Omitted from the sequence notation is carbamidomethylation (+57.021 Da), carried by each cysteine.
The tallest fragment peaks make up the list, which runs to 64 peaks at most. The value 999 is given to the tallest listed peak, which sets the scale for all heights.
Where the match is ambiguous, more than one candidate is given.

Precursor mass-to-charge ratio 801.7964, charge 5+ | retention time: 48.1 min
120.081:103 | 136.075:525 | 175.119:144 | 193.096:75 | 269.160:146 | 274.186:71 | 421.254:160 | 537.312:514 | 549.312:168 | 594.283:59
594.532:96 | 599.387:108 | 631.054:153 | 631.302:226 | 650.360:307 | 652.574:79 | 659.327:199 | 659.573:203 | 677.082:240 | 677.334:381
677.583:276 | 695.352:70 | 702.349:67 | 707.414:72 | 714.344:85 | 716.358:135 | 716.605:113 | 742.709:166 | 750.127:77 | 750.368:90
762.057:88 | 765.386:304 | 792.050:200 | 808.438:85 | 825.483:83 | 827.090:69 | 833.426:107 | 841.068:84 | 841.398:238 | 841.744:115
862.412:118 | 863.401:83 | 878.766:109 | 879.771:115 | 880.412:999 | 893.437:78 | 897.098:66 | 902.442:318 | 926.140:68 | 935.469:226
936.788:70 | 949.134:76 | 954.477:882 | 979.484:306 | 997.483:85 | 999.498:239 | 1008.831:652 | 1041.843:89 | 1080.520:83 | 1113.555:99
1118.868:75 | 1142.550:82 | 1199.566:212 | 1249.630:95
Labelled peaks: [(120.08, "imm(F)"), (136.08, "imm(Y)"), (175.12, "y1"), (274.19, "y2"), (421.25, "y3"), (549.31, "y4"), (594.28, "b16 3+"), (650.36, "y5"), (765.39, "y6"), (841.74, "b22 3+"), (862.41, "b15 2+"), (863.40, "y7-NH3"), (880.41, "y7"), (979.48, "y8"), (997.48, "b18 2+"), (999.50, "y27 3+"), (1142.55, "y9"), (1199.57, "y10")]
Proposed peptides:
  [Carbamyl]-GSHSMRYFSTSVSRPGRGEPRFIAVGYVDDTQFVR - 0.90
Formula: C175H266N54O53S
Calculated mass: 4003.9500 Da
Intensity explained: 35%
Neutral mass: 4003.946 Da

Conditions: In terms of species, the sample is from Homo sapiens. These are HCD spectra.